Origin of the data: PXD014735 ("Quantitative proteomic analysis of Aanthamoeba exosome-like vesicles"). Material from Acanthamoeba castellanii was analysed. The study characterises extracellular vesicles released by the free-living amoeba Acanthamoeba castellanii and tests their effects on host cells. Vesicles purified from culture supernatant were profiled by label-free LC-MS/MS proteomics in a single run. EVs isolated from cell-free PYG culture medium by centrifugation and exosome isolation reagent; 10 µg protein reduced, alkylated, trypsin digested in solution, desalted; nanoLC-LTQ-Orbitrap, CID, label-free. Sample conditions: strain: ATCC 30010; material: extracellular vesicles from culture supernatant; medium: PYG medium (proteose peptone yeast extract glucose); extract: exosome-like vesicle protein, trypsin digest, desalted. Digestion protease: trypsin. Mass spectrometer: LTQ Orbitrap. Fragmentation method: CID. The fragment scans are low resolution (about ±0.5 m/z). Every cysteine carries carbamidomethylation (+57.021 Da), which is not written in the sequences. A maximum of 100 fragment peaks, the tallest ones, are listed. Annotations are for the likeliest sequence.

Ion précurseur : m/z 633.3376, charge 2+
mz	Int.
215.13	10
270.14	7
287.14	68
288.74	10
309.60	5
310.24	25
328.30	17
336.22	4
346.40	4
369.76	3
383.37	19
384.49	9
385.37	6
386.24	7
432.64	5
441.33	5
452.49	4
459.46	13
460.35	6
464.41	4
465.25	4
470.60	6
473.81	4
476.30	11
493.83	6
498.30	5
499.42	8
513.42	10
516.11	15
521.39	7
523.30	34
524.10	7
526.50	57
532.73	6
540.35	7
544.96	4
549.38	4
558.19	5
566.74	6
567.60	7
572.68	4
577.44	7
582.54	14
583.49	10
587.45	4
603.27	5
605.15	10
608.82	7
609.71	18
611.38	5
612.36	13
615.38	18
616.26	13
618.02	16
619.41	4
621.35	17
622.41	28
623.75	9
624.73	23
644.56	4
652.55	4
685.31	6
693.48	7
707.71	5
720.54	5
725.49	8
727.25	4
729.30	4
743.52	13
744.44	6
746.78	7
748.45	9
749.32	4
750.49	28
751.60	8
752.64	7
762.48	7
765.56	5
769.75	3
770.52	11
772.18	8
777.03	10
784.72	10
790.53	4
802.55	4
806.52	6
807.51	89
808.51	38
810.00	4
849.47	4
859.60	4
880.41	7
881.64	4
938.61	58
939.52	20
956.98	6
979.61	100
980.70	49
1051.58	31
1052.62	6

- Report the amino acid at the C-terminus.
  N, that is, asparagine.

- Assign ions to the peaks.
  215.13 → b2
270.14 → y3-NH3
287.14 → y3
310.24 → b3-H2O
328.30 → b3
386.24 → y4
441.33 → b4-H2O
459.46 → b4
498.30 → b5-H2O
523.30 → y5
524.10 → y5 iso1
526.50 → y11++
622.41 → y6
644.56 → b7
693.48 → y7
725.49 → b8-H2O
743.52 → b8
744.44 → b8 iso1
750.49 → y8
751.60 → y8 iso1
807.51 → y9
808.51 → y9 iso1
938.61 → y10
939.52 → y10 iso1
979.61 → b10
980.70 → b10 iso1
1051.58 → y11
1052.62 → y11 iso1

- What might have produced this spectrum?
  ITIMGGAVHVPGN
Estimated probability: 99%